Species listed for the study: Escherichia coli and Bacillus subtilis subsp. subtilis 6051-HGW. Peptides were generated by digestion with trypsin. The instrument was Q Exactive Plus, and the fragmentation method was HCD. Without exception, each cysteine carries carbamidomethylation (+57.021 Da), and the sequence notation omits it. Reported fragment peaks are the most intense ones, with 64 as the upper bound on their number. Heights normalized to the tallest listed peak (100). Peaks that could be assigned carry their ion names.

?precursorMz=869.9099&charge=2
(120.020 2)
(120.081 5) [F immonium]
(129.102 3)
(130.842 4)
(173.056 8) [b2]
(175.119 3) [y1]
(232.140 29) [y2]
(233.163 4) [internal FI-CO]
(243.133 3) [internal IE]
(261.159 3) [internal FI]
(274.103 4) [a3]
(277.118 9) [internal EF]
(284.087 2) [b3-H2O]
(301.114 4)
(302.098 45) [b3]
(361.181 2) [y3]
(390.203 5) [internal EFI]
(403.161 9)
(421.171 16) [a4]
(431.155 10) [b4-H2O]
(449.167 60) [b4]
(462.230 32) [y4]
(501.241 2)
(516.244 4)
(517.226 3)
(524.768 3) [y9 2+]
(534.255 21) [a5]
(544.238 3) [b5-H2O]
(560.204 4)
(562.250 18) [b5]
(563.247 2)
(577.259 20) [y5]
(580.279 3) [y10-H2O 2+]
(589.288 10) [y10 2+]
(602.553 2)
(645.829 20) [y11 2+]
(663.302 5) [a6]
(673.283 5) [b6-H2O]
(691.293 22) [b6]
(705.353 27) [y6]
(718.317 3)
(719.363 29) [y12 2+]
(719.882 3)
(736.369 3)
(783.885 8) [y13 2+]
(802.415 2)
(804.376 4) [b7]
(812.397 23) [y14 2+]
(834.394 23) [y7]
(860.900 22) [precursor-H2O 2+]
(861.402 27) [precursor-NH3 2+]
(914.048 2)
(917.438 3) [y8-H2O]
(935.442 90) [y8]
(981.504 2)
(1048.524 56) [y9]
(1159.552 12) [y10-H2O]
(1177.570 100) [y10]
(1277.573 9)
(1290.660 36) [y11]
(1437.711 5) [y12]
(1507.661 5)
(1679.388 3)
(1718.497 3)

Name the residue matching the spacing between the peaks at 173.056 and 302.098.
Difference 129.042, in line with glutamate (E) (residue mass 129.043).

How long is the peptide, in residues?
15 residues long.

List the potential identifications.
N[+0.9840]GEFIEITEKDTEGR
Assignment confidence: 0.99

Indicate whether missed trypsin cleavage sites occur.
No cut occurred after K10, so the count is 1.

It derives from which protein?
Alkyl hydroperoxide reductase C (ahpC, P0AE10, Escherichia coli), residues 18 to 32.

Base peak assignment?
The peak at m/z 1177.570 is y10: the last 10 residues (EITEKDTEGR), charge 1+.